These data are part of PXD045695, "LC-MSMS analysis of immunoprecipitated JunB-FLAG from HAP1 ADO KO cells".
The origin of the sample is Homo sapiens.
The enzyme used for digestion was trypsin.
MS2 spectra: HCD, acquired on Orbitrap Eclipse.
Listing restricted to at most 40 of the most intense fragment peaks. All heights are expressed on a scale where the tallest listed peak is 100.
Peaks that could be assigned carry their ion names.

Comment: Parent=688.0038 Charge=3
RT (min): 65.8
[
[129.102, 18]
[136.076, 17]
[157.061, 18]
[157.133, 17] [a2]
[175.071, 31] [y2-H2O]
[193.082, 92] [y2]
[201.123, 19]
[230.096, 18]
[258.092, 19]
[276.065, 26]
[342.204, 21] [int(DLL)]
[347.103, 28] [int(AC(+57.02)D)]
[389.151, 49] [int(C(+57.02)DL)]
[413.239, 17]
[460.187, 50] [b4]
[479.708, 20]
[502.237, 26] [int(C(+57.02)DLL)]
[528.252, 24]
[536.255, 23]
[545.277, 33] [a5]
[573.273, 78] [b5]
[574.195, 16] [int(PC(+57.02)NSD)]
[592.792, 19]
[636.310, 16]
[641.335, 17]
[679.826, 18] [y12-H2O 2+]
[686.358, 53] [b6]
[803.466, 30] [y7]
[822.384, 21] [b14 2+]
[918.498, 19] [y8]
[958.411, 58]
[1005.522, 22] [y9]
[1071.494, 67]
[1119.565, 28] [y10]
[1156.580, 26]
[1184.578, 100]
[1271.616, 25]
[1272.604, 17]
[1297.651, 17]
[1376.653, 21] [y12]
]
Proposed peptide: LAC(+57.02)DLLPC(+57.02)NSDLRDLLSS [0.99]
Modified residues: carbamidomethylation on C3 and carbamidomethylation on C8
Chemical formula: C85H144N24O31S2
Calculated mass: 2060.9871 Da
Precursor error: +1.2 ppm
Matched intensity: 53%
Bonds covered: 9 of 17
From protein: Ankyrin repeat domain-containing protein 39 (ANKRD39, Q53RE8)
Position in protein: 166-183
Species: Homo sapiens
Measured neutral mass: 2060.990 Da